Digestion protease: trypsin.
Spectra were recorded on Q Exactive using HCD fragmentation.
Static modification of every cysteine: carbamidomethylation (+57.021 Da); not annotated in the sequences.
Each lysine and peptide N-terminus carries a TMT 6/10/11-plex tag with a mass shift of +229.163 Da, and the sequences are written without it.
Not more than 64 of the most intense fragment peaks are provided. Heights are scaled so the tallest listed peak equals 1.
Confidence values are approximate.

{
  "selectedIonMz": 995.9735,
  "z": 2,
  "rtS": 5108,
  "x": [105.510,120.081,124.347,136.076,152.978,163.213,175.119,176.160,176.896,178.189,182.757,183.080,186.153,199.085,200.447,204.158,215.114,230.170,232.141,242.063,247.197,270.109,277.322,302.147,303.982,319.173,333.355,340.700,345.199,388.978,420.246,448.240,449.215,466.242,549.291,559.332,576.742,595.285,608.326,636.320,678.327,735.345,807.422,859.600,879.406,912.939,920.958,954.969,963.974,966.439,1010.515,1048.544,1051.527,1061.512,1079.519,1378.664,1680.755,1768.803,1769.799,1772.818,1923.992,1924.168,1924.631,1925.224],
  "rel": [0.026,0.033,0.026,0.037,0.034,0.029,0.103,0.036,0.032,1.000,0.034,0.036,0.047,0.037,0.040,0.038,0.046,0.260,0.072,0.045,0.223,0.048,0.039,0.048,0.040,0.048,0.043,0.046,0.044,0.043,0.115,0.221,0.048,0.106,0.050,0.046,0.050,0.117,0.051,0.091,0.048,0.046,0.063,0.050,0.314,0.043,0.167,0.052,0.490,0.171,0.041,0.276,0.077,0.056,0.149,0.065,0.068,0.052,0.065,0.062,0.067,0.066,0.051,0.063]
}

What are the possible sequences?
W(+31.99)TSQDSLLGM(+15.99)EFSGR [0.90]

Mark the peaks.
175.12: y1; 232.14: y2; 319.17: y3; 466.24: y4; 595.29: y5; 448.24: b1; 549.29: b2; 636.32: b3; 879.41: b5; 966.44: b6; 1079.52: b7; 215.11: y2-NH3; 302.15: y3-NH3; 449.22: y4-NH3; 678.33: y6-CH4SO; 735.35: y7-CH4SO; 1048.54: y10-CH4SO; 1061.51: b7-H2O; 1378.66: b10-H2O; 420.25: a1; 608.33: a3; 1051.53: a7; 963.97: precursor-CH4SO++; 120.08: imm(F); 230.17: whole tag

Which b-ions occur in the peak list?
b1, b2, b3, b5, b6 and b7.

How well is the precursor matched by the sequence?
Computed m/z 995.9725, giving +1.0 ppm error.

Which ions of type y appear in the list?
y1, y2, y3, y4 and y5.

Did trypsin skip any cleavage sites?
No missed sites.